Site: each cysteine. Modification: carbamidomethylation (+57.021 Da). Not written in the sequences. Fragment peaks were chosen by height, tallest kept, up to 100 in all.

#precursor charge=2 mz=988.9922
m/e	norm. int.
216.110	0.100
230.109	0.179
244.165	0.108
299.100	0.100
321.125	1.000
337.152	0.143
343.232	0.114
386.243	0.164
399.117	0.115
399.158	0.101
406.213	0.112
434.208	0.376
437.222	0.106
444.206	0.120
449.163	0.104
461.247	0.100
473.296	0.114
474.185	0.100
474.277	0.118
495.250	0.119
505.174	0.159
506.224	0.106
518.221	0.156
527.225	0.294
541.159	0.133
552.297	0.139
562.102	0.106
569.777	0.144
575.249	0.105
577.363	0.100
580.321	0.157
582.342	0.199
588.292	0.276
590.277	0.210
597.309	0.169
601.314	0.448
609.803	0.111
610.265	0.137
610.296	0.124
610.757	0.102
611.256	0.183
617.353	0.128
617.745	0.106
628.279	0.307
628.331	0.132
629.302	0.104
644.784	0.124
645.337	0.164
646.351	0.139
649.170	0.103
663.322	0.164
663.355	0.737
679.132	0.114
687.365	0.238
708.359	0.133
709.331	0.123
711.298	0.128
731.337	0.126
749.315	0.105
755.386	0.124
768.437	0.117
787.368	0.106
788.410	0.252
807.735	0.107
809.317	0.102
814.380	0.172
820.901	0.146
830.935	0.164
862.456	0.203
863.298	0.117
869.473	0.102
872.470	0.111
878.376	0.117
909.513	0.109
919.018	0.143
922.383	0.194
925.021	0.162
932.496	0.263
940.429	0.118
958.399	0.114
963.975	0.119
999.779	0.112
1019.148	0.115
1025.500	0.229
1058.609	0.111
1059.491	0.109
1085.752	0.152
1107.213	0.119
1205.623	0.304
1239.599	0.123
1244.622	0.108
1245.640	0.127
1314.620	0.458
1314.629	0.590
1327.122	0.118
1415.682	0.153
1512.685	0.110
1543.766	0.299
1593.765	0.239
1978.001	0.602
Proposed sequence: [+42.0106]-MFLKTPNWETVNETPK
Certainty: 99%
Mods: acetylation on the N-terminus
Molecular formula: C90H137N21O27S
Precursor mass error: -0.8 ppm
Explained intensity: 28%
Cleavages seen: 8 of 15
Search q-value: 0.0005
Source protein: Protein SRL3 (SRL3, P36167)
Location: 1-16
Measured neutral mass: 1975.970 Da
Peak annotations: y2 (244.165), b2 (321.125), int. LKT (343.232), a3 (406.213), b3 (434.208), int. ETVN (444.206), int. PNWE (527.225), y5 (588.292), b5-18 (645.337), b5 (663.355), y6 (687.365), y7 (788.410), y11 (1314.629), y12 (1415.682), y13 (1543.766)

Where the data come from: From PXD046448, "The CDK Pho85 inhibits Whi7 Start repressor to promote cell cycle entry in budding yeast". The sample was taken from Saccharomyces cerevisiae. Sample details: genotype: wild type; method: TiO2 phospho enrichment, timsTOF Flex ddaPASEF. Proteins were digested with trypsin.